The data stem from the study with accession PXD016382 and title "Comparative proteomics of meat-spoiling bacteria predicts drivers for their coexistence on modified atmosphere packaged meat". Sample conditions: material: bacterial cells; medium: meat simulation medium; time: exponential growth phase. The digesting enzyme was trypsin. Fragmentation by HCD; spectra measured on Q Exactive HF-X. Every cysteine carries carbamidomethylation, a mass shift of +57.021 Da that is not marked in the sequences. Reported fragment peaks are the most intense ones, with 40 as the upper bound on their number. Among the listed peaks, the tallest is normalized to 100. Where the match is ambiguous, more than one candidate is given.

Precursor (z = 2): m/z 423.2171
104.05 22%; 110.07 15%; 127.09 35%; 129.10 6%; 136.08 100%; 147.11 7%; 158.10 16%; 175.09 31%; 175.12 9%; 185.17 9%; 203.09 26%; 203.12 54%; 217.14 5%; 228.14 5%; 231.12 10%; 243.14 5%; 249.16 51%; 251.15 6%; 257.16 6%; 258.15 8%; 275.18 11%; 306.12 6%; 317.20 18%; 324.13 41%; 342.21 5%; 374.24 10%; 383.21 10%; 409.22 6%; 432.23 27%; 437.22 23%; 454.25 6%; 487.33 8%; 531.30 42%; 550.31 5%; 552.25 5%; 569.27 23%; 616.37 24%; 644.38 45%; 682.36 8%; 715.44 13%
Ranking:
1) YIDAHLN [very high, 98%]
Precursor mass error: +13.9 ppm
Matched intensity: 32%
Bonds covered: 4 of 6
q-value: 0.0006
Protein's organism: Carnobacterium maltaromaticum
Measured neutral mass: 844.420 Da
Order taken from the database: H5-N7
Assignments:
383.21: y3
454.25: y4
569.27: y5
682.36: y6
437.22: y4-NH3
552.25: y5-NH3
249.16: a2
110.07: immonium H
136.08: immonium Y